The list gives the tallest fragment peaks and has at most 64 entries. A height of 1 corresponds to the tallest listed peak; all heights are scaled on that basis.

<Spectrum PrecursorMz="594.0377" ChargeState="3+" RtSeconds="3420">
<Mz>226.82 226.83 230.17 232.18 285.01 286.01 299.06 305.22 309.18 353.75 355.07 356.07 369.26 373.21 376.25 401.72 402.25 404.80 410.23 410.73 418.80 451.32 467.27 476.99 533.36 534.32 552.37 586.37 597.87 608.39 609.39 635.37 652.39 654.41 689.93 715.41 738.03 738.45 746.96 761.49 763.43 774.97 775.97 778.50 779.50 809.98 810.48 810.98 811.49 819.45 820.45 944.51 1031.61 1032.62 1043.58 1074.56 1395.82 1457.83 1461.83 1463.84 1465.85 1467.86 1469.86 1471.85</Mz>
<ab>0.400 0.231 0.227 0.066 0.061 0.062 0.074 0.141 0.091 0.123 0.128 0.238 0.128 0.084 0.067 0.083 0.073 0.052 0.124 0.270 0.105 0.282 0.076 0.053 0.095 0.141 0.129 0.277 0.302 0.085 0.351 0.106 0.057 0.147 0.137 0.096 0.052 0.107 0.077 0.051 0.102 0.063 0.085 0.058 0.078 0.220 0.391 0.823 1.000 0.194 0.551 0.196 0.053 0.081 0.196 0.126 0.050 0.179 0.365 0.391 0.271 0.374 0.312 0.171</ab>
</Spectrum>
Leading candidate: [TMTpro]-K[TMTpro]VTQEIANIR
Assignment confidence: 0.99
Other contenders: -
Mods: a TMTpro tag on the N-terminus and a TMTpro tag on K1 | Formula: C66[13C]14H140N18[15N]4O22 | Calculated mass: 1779.0864 Da | Mass error: +2.8 ppm | Matched intensity: 18% | Bond coverage: 7 of 9 | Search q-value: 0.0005 | From protein: Glutamate synthase (glt, Q6MKY5) | Protein positions: 271-280
What each peak is: 305.22 (whole tag), 369.26 (b1^2), 402.25 (y3), 418.80 (b2^2), 533.36 (b4^2), 586.37 (y5), 597.87 (b5^2), 654.41 (b6^2), 689.93 (b7^2), 715.41 (y6), 738.45 (b8-17^2), 746.96 (b8^2), 944.51 (y8), 1043.58 (y9)
Probable second peptide in the scan: [TMTpro]-GTATQGIAGIGTK[TMTpro] (3+), giving 451.32 (y1), 534.32 (b3), 552.37 (y2), 609.39 (y3), 635.37 (b4), 763.43 (b5), 779.50 (y5), 820.45 (b6)

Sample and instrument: Species: Bdellovibrio bacteriovorus HD100. Sample details: strain: HD100 and K-12 MG1655; material: cell pellet; genotype: wild type; medium: Ca/HEPES buffer. The protease used was trypsin. Recorded on Orbitrap Fusion Lumos.